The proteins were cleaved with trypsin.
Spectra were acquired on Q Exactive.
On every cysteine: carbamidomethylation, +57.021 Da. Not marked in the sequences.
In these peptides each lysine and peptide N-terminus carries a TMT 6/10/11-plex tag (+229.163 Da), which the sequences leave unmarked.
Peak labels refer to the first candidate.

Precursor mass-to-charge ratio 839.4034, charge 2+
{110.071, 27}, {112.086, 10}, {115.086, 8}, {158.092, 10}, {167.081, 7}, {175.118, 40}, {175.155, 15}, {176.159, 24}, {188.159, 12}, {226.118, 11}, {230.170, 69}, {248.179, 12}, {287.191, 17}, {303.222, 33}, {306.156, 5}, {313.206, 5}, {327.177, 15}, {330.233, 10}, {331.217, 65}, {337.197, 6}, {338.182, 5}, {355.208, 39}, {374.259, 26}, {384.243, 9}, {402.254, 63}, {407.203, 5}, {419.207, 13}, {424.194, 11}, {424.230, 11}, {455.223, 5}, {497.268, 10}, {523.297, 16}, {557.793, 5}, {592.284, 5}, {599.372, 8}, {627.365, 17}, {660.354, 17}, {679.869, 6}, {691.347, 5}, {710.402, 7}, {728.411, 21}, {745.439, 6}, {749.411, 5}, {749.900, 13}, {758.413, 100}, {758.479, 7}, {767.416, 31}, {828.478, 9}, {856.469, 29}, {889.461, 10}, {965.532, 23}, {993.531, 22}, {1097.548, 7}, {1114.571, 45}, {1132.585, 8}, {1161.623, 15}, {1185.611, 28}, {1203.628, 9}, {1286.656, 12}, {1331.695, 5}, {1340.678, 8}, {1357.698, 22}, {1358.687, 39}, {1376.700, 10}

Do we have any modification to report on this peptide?
Yes, as follows: phosphorylation on S9 and oxidation on M11.

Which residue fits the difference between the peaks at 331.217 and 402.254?
Gap: 71.037 | Match: alanine (A) | Residue mass: 71.037

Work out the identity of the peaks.
| m/z | ion |
|---|---|
| 175.118 | y1 +R |
| 419.207 | y3 +PM(ox) |
| 331.217 | b1 +T |
| 402.254 | b2 +A |
| 627.365 | b4 +PQ |
| 728.411 | b5 +T |
| 856.469 | b6 +Q |
| 993.531 | b7 +H |
| 497.268 | b7++ |
| 158.092 | y1-NH3 |
| 355.208 | y3-CH4SO |
| 384.243 | b2-H2O |
| 710.402 | b5-H2O |
| 1161.623 | b9-H3PO4 |
| 303.222 | a1 |
| 374.259 | a2 |
| 599.372 | a4 |
| 828.478 | a6 |
| 965.532 | a7 |
| 455.223 | PQTQ internal |
| 592.284 | PQTQH internal |
| 691.347 | PQTQHV internal |
| 110.071 | imm H |
| 112.086 | imm R-NH3 |
| 230.170 | cleaved tag |

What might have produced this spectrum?
TAPQTQHVS(ph)PM(ox)R
Estimated confidence: almost certain

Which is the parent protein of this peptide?
Elongation factor 1-delta (EEF1D, P29692), residues 125 to 136.

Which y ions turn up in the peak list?
y1 and y3.

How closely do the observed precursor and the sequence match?
The error is +0.8 ppm relative to the theoretical m/z of 839.4027.

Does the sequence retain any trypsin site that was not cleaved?
There are none.